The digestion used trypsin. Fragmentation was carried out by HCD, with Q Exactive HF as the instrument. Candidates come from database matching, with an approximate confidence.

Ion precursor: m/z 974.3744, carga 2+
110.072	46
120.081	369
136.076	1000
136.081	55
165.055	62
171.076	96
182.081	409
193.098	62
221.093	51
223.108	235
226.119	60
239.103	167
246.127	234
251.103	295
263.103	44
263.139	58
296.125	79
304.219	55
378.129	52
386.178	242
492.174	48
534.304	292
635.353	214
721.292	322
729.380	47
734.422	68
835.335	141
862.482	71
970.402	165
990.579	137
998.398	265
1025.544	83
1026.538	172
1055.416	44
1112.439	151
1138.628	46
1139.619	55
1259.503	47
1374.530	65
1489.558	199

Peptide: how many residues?
19 residues long.

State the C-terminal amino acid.
Tyrosine, i.e. Y.

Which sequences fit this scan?
RGGDGYDGGYGGFDDYGGY (confident, 99%)

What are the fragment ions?
immonium F (120.081) | immonium Y (136.076) | y1 (182.081) | y2-18 (221.093) | y2 (239.103) | int FD (263.103) | y3 (296.125) | int FDD (378.129) | b4 (386.178) | b7 (721.292) | b9 (835.335) | a10 (970.402) | b10 (998.398) | b11 (1055.416) | b12 (1112.439) | b13 (1259.503) | b14 (1374.530) | b15 (1489.558)

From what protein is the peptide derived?
Heterogeneous nuclear ribonucleoprotein H3 (HNRNPH3, P31942), residues 138 to 156.